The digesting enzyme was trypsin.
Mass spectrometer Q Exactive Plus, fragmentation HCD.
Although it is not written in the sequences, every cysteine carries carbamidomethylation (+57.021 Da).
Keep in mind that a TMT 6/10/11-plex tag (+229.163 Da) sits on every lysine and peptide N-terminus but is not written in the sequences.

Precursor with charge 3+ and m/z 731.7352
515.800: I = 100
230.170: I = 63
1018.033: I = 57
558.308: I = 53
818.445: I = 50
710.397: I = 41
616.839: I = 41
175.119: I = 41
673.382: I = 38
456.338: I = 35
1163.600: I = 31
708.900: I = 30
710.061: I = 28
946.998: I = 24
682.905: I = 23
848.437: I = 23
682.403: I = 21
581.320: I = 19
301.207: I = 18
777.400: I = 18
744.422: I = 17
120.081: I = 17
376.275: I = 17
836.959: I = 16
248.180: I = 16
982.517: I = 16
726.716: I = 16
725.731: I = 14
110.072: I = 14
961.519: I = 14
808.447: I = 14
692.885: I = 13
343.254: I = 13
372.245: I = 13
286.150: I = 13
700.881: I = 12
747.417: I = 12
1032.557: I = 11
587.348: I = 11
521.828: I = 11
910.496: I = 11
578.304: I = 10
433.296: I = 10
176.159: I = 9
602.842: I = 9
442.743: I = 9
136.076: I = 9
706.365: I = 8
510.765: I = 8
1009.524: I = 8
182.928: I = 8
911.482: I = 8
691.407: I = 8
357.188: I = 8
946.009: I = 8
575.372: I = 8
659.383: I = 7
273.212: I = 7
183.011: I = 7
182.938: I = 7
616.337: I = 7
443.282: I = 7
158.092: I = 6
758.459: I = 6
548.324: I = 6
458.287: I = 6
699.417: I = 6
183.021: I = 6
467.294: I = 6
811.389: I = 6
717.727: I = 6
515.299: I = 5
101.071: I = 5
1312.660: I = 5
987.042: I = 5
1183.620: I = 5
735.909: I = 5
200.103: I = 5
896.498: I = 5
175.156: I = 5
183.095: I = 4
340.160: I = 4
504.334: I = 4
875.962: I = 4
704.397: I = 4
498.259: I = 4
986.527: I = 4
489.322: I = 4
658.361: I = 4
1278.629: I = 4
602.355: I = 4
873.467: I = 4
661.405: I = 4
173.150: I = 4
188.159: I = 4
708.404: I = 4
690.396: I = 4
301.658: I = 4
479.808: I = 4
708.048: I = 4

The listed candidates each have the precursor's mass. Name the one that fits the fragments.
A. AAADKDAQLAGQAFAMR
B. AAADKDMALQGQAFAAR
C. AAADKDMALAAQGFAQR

Choice C (AAADKDMALAAQGFAQR). Series b and y, matched ions: 14 for A, 19 for B and 28 for C.

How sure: 0.99
Annotated peaks:
515.800	b6^2
230.170	intact tag
558.308	b4
818.445	y13^2
616.839	b8^2
175.119	y1
673.382	b9^2
1163.600	y11
708.900	b10^2
946.998	y16^2
848.437	y8
581.320	b7^2
301.207	b1
777.400	y7
744.422	b11^2
120.081	imm. F
836.959	b13^2
725.731	precursor-H2O^3
961.519	y9
808.447	b12^2
372.245	b2
286.150	y2-NH3
1032.557	y10
910.496	b14^2
578.304	y5
706.365	y6
911.482	y15^2
357.188	y3-NH3
946.009	b15^2
273.212	a1
443.282	b3
158.092	y1-NH3
458.287	b5^2
101.071	imm. Q
735.909	b11-NH3^2
200.103	internal AQ
875.962	y14^2
1278.629	y12
Probable second peptide in the scan: GVTGLTYFDEHGDAQK (3+, m/z 732.72): y1 376.275, y2 504.334, y3 575.372, y4 690.396, y5 747.417, b6 758.459, b9 1183.620, b10 1312.660